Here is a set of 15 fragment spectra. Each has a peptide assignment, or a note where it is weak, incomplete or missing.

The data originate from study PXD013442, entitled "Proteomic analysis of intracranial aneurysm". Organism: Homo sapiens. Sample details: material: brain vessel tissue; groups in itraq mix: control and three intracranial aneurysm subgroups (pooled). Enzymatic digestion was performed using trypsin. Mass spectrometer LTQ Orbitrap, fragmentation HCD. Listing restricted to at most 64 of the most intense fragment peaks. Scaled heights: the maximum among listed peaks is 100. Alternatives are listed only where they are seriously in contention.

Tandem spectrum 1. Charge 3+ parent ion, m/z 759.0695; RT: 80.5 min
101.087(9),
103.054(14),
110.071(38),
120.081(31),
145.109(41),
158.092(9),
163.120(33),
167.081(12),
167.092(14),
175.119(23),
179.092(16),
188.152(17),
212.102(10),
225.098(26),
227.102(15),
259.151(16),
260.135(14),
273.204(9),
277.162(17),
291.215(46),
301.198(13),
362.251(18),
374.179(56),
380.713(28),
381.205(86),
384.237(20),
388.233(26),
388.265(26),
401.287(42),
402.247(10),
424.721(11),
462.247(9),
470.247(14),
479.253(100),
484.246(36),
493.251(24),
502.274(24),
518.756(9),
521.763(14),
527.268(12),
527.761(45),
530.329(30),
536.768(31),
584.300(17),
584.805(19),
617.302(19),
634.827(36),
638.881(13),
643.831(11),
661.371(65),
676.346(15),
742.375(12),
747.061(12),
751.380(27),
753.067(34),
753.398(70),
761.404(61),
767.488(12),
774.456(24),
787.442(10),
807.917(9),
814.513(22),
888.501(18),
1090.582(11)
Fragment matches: {"110.071": "imm(H)", "145.109": "whole tag", "158.092": "y1-17", "175.119": "y1", "225.098": "internal SH", "259.151": "b1", "374.179": "b2", "381.205": "b4^2", "388.233": "internal N[Deamidated]K[iTRAQ4plex]", "401.287": "y3", "424.721": "b5^2", "484.246": "b6-18^2", "493.251": "b6^2", "527.761": "b7-18^2", "530.329": "y4", "536.768": "b7^2", "584.300": "b8-18^2", "584.805": "b8-18^2 isotope", "634.827": "b9-18^2", "643.831": "b9^2", "661.371": "y5", "742.375": "b11-18^2", "751.380": "b11^2", "753.067": "prec-18^3", "753.398": "prec-17^3", "761.404": "b4", "774.456": "y6", "807.917": "b12^2", "888.501": "y7", "1090.582": "y9"}
Sequence: [iTRAQ4plex]-NN[Deamidated]K[iTRAQ4plex]DSHSLTTNIMEILR [toss-up, 55%] or [iTRAQ4plex]-N[Deamidated]NK[iTRAQ4plex]DSHSLTTNIMEILR [toss-up, 40%]
Species: Homo sapiens
Neutral mass: 2274.187 Da

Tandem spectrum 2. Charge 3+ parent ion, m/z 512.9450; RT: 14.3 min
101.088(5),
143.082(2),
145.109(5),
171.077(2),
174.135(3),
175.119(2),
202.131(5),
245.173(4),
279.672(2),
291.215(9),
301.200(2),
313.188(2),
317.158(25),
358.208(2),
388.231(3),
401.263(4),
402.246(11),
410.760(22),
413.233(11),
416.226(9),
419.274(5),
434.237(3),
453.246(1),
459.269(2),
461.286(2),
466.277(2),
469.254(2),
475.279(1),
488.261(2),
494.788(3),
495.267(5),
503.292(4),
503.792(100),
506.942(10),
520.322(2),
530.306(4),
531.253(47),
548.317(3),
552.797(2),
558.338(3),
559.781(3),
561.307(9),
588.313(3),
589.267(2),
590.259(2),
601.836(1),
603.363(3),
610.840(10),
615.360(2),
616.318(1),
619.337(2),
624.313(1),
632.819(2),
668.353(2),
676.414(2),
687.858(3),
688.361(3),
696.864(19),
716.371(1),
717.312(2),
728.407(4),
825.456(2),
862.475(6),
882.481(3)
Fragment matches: {"145.109": "whole tag", "174.135": "a1", "202.131": "b1", "291.215": "y1", "317.158": "b2", "388.231": "a3", "401.263": "y2-18", "402.246": "y2-17", "410.760": "y4^2", "416.226": "b3", "419.274": "y2", "459.269": "internal GEK[iTRAQ4plex]", "466.277": "y5-18^2", "475.279": "y5^2", "494.788": "y6-18^2", "503.792": "y6^2", "506.942": "prec-18^3", "530.306": "y3-18", "531.253": "b4", "548.317": "y3", "552.797": "y7-17^2", "559.781": "b8^2", "561.307": "y7^2", "588.313": "internal GEK[iTRAQ4plex]E", "601.836": "y8-18^2", "610.840": "y8^2", "668.353": "y9^2", "717.312": "b6"}
Sequence: [iTRAQ4plex]-GDVN[Deamidated]GEK[iTRAQ4plex]EQK[iTRAQ4plex] [near certain, 99%]
Elemental formula: C56[13C]9H109N16[15N]3O23
Calculated mass: 1535.8157 Da
Cleavages seen: 9 of 9
Neutral mass: 1535.813 Da
Residues the ladder does not order: none

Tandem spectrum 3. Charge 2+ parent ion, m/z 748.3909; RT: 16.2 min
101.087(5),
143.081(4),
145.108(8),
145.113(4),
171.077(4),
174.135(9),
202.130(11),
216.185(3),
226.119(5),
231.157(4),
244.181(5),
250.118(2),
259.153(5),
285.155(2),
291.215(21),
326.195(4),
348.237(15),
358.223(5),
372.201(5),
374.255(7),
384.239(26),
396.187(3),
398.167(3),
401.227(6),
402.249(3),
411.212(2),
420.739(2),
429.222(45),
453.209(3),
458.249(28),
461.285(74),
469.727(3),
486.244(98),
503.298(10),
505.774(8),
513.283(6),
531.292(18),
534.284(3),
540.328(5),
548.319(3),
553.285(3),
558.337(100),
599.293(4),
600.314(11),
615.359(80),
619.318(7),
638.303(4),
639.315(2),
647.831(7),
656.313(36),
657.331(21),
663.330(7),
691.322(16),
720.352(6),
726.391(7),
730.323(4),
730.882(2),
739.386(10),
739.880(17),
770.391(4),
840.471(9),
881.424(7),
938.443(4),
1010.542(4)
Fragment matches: {"143.081": "internal GP[Oxidation]-28", "145.108": "whole tag", "171.077": "internal GP[Oxidation]", "174.135": "a1", "202.130": "b1", "226.119": "internal PQ", "231.157": "a2", "259.153": "b2", "291.215": "y1", "348.237": "y2", "372.201": "b3", "396.187": "internal P[Oxidation]GPQ", "398.167": "internal P[Oxidation]GGP[Oxidation]G", "401.227": "a4", "411.212": "b4-18", "420.739": "y7^2", "429.222": "b4", "453.209": "internal P[Oxidation]GPQG", "458.249": "a5", "461.285": "y3", "486.244": "b5", "505.774": "y9^2", "534.284": "y10^2", "540.328": "y4-18", "558.337": "y4", "599.293": "b6", "615.359": "y5", "619.318": "y12^2", "638.303": "b7-18", "639.315": "y13-17^2", "647.831": "y13^2", "656.313": "b7", "726.391": "y6-17", "739.386": "prec-18^2", "739.880": "prec-17^2", "840.471": "y7", "881.424": "b9", "938.443": "b10", "1010.542": "y9"}
Sequence: [iTRAQ4plex]-GGP[Oxidation]GGP[Oxidation]GPQGPP[Oxidation]GK[iTRAQ4plex] [very likely, 90%]
Elemental formula: C58[13C]6H102N18[15N]2O21
Calculated mass: 1494.7670 Da
Cleavages seen: 12 of 13
Species: Homo sapiens
Neutral mass: 1494.767 Da
Residues the ladder does not order: P8-Q9

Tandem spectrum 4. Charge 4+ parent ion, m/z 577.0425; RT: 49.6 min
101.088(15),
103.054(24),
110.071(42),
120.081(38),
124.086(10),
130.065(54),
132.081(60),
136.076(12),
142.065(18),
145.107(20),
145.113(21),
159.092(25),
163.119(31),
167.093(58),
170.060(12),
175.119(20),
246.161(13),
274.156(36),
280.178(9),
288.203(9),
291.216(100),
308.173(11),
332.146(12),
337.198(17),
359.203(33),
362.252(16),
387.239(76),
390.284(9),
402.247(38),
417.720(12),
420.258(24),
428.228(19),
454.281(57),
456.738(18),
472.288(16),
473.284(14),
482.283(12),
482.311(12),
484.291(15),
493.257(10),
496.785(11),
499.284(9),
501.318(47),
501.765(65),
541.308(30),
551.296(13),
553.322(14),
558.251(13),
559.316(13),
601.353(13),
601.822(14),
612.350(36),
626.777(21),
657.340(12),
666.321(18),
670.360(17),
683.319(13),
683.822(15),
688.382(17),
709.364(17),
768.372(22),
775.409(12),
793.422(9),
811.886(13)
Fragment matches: {"110.071": "imm(H)", "120.081": "imm(F)", "136.076": "imm(Y)", "246.161": "a1", "274.156": "b1", "291.216": "y1", "387.239": "b2", "454.281": "y2", "484.291": "b3", "558.251": "y6^2", "601.353": "y3", "612.350": "b4", "626.777": "y7^2", "683.319": "y8^2", "683.822": "y8^2 isotope", "768.372": "y10^2", "811.886": "y11^2"}
Sequence: [iTRAQ4plex]-ELPQASGLLHH[Carbamidomethyl]C[Carbamidomethyl]C[Carbamidomethyl]FYK[iTRAQ4plex] [likely, 70%] or [iTRAQ4plex]-ELPQASGLLH[Carbamidomethyl]HC[Carbamidomethyl]C[Carbamidomethyl]FYK[iTRAQ4plex] [long shot, 5%] or none of these [long shot, 25%]
Neutral mass: 2304.141 Da

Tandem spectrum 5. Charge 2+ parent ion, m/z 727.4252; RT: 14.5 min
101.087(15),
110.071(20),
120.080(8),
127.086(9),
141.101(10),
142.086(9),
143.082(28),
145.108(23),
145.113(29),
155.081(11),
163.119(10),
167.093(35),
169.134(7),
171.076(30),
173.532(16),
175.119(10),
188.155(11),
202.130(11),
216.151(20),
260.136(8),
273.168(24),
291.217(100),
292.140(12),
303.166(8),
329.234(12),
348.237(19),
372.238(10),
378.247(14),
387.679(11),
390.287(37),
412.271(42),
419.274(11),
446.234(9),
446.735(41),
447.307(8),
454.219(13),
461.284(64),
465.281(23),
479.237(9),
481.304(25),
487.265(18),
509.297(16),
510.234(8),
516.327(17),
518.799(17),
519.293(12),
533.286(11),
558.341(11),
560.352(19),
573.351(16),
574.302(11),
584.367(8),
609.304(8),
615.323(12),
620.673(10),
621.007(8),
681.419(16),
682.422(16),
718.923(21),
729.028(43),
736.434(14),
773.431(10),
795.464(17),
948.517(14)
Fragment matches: {"110.071": "imm(H)", "188.155": "a1", "216.151": "b1", "291.217": "y1", "329.234": "b2", "390.287": "y2", "412.271": "b3-18", "558.341": "b4", "584.367": "y3", "681.419": "y4", "773.431": "b7", "795.464": "y6"}
Sequence: [iTRAQ4plex]-ALTQTGGPH[Carbamidomethyl]VK[iTRAQ4plex] [toss-up, 40%] or none of these [toss-up, 60%]
Neutral mass: 1452.836 Da

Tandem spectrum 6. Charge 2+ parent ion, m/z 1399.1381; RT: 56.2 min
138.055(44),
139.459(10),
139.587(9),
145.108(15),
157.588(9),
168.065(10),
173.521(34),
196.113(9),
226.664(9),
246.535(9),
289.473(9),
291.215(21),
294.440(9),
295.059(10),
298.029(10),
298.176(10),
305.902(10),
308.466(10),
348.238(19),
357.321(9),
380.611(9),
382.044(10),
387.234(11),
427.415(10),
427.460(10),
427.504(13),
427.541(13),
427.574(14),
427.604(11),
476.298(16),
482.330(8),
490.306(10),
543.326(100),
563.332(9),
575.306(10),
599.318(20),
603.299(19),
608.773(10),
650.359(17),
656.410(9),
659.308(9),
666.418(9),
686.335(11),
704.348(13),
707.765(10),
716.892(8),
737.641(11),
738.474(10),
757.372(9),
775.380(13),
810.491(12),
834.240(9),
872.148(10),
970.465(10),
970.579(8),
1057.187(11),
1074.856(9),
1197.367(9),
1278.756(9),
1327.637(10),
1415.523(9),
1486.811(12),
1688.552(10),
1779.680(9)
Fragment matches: {"145.108": "whole tag", "543.326": "y5", "575.306": "a4", "603.299": "b4", "656.410": "y6", "659.308": "y12-17^2", "686.335": "b5-18", "704.348": "b5", "757.372": "b6-18", "775.380": "b6", "810.491": "y8"}
Sequence: [iTRAQ4plex]-WSGQTAIC[Carbamidomethyl]DN[Deamidated]GAGYC[Carbamidomethyl]SNPGIPIGTR [likely, 70%] or [iTRAQ4plex]-WSGQTAIC[Carbamidomethyl]DNGAGYC[Carbamidomethyl]SN[Deamidated]PGIPIGTR [long shot, 15%]
Species: Homo sapiens
Neutral mass: 2796.262 Da

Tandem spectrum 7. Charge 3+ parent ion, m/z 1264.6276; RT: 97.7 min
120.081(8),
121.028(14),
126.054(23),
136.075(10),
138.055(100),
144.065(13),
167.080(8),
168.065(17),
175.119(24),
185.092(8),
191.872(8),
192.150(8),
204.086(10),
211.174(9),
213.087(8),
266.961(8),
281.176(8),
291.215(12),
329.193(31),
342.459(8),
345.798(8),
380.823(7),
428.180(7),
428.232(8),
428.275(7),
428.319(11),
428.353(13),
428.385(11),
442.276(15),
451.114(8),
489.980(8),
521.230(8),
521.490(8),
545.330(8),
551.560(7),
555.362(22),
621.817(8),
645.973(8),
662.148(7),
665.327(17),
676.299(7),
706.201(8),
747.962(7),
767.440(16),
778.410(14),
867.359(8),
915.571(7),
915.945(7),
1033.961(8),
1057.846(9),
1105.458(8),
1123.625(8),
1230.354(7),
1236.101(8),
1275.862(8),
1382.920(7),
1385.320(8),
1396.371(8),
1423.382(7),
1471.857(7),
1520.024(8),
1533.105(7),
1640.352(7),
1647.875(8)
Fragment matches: {"136.075": "imm(Y)", "175.119": "y1", "329.193": "y3", "442.276": "y4", "555.362": "y5", "665.327": "b4", "767.440": "y7", "778.410": "b5"}
Sequence: [iTRAQ4plex]-VEYELSEEGDEPQYLDLPSTATSVNIPDLLPGR with an M+1 precursor [toss-up, 60%] or none of these [toss-up, 40%]
Neutral mass: 3790.861 Da (M+1 peak)

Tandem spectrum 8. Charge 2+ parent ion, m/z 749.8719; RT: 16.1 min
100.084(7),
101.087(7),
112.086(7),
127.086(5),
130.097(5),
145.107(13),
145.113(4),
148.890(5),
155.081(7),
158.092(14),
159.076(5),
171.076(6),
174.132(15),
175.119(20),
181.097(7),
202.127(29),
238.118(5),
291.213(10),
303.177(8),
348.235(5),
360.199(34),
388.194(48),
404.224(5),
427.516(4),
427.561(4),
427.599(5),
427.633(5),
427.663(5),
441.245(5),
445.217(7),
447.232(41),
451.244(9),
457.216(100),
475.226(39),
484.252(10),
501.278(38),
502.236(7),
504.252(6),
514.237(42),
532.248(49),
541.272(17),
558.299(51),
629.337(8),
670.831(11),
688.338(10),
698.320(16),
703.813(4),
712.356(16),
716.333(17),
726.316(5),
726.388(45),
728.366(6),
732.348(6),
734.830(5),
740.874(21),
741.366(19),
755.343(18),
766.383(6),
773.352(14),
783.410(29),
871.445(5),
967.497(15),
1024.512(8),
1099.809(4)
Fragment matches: {"112.086": "imm(R-17)", "127.086": "internal GP-28", "155.081": "internal GP", "158.092": "y1-17", "159.076": "internal TG", "175.119": "y1", "303.177": "y3", "360.199": "a2", "388.194": "b2", "404.224": "y4", "447.232": "a3", "457.216": "b3-18", "475.226": "b3", "484.252": "y11^2", "501.278": "y5", "504.252": "y12-17^2", "514.237": "b4-18", "532.248": "b4", "541.272": "y6-17", "558.299": "y6", "629.337": "y7", "688.338": "a6", "698.320": "b6-18", "716.333": "b6", "726.388": "y8", "755.343": "b7-18", "766.383": "y9-17", "773.352": "b7", "783.410": "y9", "967.497": "y11", "1024.512": "y12"}
Sequence: [iTRAQ4plex]-GE[Carbamidomethyl]SGPSGPAGPTGAR [likely, 75%] or none of these [long shot, 25%]
Neutral mass: 1497.729 Da

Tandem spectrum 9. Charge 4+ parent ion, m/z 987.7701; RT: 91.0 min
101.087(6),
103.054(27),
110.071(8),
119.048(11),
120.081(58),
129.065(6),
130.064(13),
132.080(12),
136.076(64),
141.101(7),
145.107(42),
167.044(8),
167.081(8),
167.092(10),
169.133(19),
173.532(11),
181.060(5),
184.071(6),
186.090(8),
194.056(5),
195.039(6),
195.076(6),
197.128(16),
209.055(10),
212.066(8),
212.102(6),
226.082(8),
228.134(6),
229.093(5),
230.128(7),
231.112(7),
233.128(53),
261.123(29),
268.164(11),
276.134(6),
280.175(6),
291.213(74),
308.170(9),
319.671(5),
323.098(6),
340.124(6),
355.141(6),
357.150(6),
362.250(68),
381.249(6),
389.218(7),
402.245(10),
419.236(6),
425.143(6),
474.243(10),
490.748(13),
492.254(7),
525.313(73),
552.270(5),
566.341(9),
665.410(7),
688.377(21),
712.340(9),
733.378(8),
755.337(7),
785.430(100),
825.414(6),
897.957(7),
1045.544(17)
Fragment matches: {"120.081": "imm(F)", "136.076": "imm(Y)", "169.133": "internal PV-28", "197.128": "internal PV", "228.134": "internal LN", "229.093": "internal NN", "233.128": "internal PY-28", "261.123": "internal PY", "268.164": "internal PVA", "276.134": "internal QF", "280.175": "a1", "291.213": "y1", "308.170": "b1", "357.150": "internal NNQ", "362.250": "y2", "381.249": "internal PVAL", "389.218": "internal QFL", "474.243": "b3-18", "492.254": "b3", "525.313": "y3", "688.377": "y4", "712.340": "b5", "755.337": "internal PYPYYA", "785.430": "y5", "825.414": "b6", "1045.544": "y7"}
Sequence: [iTRAQ4plex]-YPSYGLNYYQQK[iTRAQ4plex]PVALINNQFLPYPYYAK[iTRAQ4plex] [very likely, 90%]
Elemental formula: C183[13C]9H275N40[15N]3O47
Calculated mass: 3947.0664 Da
Cleavages seen: 10 of 28
Species: Bos taurus
Neutral mass: 3947.051 Da
Residues the ladder does not order: P2-S3, Y4-G5, N7-L22, P23-Y24

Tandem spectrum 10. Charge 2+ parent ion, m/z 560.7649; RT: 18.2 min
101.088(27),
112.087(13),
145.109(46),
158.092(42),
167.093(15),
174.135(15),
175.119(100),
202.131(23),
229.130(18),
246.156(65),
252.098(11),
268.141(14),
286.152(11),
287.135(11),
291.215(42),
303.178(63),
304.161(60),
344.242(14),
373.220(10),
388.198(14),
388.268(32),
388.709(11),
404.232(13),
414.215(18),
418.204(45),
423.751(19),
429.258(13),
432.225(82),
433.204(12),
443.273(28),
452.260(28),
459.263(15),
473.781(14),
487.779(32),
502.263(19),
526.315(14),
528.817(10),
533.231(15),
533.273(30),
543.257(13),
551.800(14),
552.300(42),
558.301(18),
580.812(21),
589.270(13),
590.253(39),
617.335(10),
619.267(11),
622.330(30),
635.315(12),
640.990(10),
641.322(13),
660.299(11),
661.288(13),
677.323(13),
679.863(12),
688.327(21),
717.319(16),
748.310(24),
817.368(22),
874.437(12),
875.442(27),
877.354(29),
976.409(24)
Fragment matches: {"112.087": "imm(R-17)", "145.109": "whole tag", "158.092": "y1-17", "175.119": "y1", "286.152": "y2-18", "287.135": "y2-17", "304.161": "y2", "373.220": "b2", "433.204": "y3", "502.263": "b3", "619.267": "y4", "688.327": "b4", "748.310": "y5", "817.368": "b5", "877.354": "y6"}
Sequence: [iTRAQ4plex]-VEEE[Carbamidomethyl]EER [likely, 75%] or none of these [long shot, 25%]
Neutral mass: 1119.515 Da

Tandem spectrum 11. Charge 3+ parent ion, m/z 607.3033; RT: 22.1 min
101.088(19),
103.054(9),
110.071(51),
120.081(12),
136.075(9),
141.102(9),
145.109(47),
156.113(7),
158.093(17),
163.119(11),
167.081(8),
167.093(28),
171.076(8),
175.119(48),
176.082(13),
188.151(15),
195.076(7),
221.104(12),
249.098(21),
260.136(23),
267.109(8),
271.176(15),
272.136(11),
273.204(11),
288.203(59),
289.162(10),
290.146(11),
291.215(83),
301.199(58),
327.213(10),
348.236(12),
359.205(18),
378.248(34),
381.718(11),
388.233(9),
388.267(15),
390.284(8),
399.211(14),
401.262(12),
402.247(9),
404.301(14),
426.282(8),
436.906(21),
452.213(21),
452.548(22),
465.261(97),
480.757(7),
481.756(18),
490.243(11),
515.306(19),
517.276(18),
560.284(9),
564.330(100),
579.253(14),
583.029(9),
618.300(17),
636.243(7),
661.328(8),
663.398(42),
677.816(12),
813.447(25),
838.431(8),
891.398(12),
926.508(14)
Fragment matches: {"110.071": "imm(H)", "145.109": "whole tag", "260.136": "b1", "273.204": "y1-18", "291.215": "y1", "359.205": "b2", "465.261": "y2", "490.243": "b3", "564.330": "y3", "579.253": "b9^2", "618.300": "b4", "663.398": "y4", "891.398": "b7"}
Sequence: [iTRAQ4plex]-DVMQGTDEHVVC[Propionamide]K[iTRAQ4plex] [likely, 75%] or none of these [long shot, 25%]
Neutral mass: 1818.888 Da

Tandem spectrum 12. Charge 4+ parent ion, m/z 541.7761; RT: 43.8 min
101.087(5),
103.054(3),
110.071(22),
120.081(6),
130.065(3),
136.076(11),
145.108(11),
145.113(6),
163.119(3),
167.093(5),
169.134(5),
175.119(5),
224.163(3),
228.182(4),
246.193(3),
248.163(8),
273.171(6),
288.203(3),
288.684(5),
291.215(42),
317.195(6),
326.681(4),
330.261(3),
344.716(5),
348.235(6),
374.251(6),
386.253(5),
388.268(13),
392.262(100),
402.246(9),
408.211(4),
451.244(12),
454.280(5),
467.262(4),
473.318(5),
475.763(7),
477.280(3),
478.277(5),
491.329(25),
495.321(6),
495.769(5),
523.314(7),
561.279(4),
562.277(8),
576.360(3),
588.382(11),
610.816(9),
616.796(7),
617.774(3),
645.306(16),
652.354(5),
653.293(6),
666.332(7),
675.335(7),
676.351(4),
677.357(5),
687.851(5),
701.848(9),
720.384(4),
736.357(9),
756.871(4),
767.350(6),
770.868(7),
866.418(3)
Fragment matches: {"110.071": "imm(H)", "136.076": "imm(Y)", "224.163": "y2^2", "273.171": "b1", "288.684": "y3^2", "291.215": "y1", "326.681": "b4^2", "386.253": "b2", "408.211": "b5^2", "467.262": "y6^2", "495.321": "a3", "523.314": "b3", "576.360": "y3", "610.816": "y8^2", "652.354": "b4", "666.332": "y9-18^2", "675.335": "y9^2", "756.871": "y10^2"}
Sequence: [iTRAQ4plex]-QLHEYETE[Carbamidomethyl]LEDERK[iTRAQ4plex] [long shot, 35%] or [iTRAQ4plex]-QLHEYETELE[Carbamidomethyl]DERK[iTRAQ4plex] [long shot, 20%] or [iTRAQ4plex]-QLHEYETELED[Carbamidomethyl]ERK[iTRAQ4plex] [long shot, 5%] or none of these [toss-up, 40%]
Neutral mass: 2163.075 Da

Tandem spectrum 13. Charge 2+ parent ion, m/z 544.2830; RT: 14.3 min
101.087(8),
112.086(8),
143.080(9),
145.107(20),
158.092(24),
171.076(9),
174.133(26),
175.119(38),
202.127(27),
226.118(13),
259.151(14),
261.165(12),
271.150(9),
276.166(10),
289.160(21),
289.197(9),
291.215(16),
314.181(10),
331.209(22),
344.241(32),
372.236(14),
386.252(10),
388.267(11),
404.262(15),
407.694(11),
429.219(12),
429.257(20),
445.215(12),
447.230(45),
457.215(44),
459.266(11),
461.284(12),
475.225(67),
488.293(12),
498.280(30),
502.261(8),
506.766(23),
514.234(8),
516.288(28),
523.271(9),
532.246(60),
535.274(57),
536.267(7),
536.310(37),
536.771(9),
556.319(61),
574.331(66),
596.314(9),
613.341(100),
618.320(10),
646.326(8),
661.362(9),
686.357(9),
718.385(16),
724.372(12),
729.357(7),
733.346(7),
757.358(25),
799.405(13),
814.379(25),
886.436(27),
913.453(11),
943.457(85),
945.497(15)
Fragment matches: {"112.086": "imm(R-17)", "158.092": "y1-17", "174.133": "a1", "175.119": "y1", "202.127": "b1", "226.118": "internal PQ", "261.165": "a2", "271.150": "b2-18", "289.160": "b2", "314.181": "y3-17", "331.209": "y3", "447.230": "a3", "457.215": "b3-18", "459.266": "y4", "475.225": "b3", "514.234": "b4-18", "532.246": "b4", "535.274": "prec-18^2", "556.319": "y5", "596.314": "y6-17", "613.341": "y6", "757.358": "b6", "799.405": "y7", "814.379": "b7", "886.436": "y8", "913.453": "b8"}
Sequence: [iTRAQ4plex]-GSE[Carbamidomethyl]GPQGVR [very likely, 90%]
Elemental formula: C41[13C]3H74N15[15N]O16
Calculated mass: 1086.5540 Da
Cleavages seen: 8 of 8
Species: Homo sapiens
Neutral mass: 1086.551 Da
Residues the ladder does not order: none

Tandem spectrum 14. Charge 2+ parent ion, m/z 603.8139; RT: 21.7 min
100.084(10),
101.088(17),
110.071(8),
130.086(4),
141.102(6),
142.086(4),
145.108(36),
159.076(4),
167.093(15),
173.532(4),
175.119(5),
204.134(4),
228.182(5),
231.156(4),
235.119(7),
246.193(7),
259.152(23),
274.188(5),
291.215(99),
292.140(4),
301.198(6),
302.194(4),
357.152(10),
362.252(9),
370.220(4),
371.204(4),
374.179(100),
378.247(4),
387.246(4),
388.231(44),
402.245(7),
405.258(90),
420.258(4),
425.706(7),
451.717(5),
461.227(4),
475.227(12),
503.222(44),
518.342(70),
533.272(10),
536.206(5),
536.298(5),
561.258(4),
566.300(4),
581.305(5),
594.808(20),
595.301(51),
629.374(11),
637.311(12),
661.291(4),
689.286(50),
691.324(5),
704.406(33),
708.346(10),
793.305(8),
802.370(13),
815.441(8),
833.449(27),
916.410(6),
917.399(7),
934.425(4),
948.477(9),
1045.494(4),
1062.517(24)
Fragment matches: {"145.108": "whole tag", "231.156": "a1", "259.152": "b1", "274.188": "y1-17", "291.215": "y1", "357.152": "b2-17", "374.179": "b2", "387.246": "y2-18", "388.231": "y2-17", "405.258": "y2", "475.227": "a3", "503.222": "b3", "518.342": "y3", "594.808": "prec-18^2", "595.301": "prec-17^2", "661.291": "a4", "689.286": "b4", "704.406": "y4", "802.370": "b5", "815.441": "y5-18", "833.449": "y5", "916.410": "b6", "948.477": "y6"}
Sequence: [iTRAQ4plex]-NDEE[Carbamidomethyl]LNK[iTRAQ4plex] [very likely, 90%]
Elemental formula: C44[13C]6H83N13[15N]2O19
Calculated mass: 1205.6132 Da
Cleavages seen: 6 of 6
Neutral mass: 1205.613 Da
Residues the ladder does not order: none

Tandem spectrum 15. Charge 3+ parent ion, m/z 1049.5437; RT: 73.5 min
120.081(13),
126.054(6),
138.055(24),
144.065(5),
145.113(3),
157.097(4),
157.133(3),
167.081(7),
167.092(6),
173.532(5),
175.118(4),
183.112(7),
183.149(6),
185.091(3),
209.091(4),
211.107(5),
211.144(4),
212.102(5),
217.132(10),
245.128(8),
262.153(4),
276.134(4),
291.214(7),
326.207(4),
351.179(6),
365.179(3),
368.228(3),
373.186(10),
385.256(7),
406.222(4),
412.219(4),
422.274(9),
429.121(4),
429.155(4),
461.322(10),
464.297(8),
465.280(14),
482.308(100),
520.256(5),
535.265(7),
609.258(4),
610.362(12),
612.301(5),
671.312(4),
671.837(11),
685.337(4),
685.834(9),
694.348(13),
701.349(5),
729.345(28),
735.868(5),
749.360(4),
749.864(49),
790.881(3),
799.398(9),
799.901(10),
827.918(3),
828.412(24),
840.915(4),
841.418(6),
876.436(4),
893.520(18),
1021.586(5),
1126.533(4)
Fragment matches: {"120.081": "imm(F)", "157.097": "internal SP-28", "167.081": "internal SP-18", "175.118": "y1", "183.149": "internal PL-28", "185.091": "internal SP", "211.144": "internal PL", "212.102": "internal PN", "217.132": "internal PF-28", "245.128": "internal PF", "276.134": "internal FQ", "365.179": "b5^2", "368.228": "y3-17", "373.186": "internal PFQ", "385.256": "y3", "406.222": "b3", "412.219": "internal QPSV", "464.297": "y4-18", "465.280": "y4-17", "482.308": "y4", "520.256": "b8^2", "535.265": "b4", "610.362": "y5", "612.301": "b10^2", "671.312": "internal PNSPFQ", "685.834": "b11^2", "701.349": "a5", "729.345": "b5", "749.864": "b12^2", "790.881": "b13-17^2", "799.398": "b13^2", "799.901": "b13^2 isotope", "828.412": "b6", "840.915": "b14-18^2", "841.418": "b14-17^2", "876.436": "b15-18^2", "893.520": "y8", "1021.586": "y9", "1126.533": "b9"}
Sequence: [iTRAQ4plex]-FGGEH[Carbamidomethyl]VPNSPFQVTALAGDQPSVQPPLR [likely, 75%] or none of these [long shot, 25%]
Neutral mass: 3145.609 Da